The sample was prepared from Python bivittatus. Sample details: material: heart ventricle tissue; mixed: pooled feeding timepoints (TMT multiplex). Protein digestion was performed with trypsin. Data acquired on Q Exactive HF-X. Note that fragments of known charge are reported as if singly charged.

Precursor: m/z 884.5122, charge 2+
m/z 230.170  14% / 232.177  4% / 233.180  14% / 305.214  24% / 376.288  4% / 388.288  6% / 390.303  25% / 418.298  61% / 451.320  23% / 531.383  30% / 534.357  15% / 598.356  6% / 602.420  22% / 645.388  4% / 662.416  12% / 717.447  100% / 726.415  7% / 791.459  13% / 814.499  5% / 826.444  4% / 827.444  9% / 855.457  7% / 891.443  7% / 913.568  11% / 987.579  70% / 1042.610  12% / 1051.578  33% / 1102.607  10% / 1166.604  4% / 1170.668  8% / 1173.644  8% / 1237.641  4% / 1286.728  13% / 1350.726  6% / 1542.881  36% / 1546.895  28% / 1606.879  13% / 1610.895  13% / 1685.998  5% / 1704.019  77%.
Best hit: (+304.21)-ILADPVEQM(+15.99)K(+304.21)
How sure: very strong
Other possibilities: -
Calculated monoisotopic mass: 1767.0098 Da
Matched intensity: 69%
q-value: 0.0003
Marked peaks:
m/z 230.170  14% ? / 232.177  4% ? / 233.180  14% ? / 305.214  24% cleaved tag / 376.288  4% ? / 388.288  6% ? / 390.303  25% a1 / 418.298  61% b1 / 451.320  23% y1 / 531.383  30% b2 / 534.357  15% y2-CH4SO / 598.356  6% y2 / 602.420  22% b3 / 645.388  4% ? / 662.416  12% y3-CH4SO / 717.447  100% b4 / 726.415  7% y3 / 791.459  13% y4-CH4SO / 814.499  5% b5 / 826.444  4% ? / 827.444  9% ? / 855.457  7% y4 / 891.443  7% ? / 913.568  11% b6 / 987.579  70% y6-CH4SO / 1042.610  12% b7 / 1051.578  33% y6 / 1102.607  10% y7-CH4SO / 1166.604  4% y7 / 1170.668  8% b8 / 1173.644  8% y8-CH4SO / 1237.641  4% y8 / 1286.728  13% y9-CH4SO / 1350.726  6% y9 / 1542.881  36% ? / 1546.895  28% ? / 1606.879  13% ? / 1610.895  13% ? / 1685.998  5% ? / 1704.019  77% ?.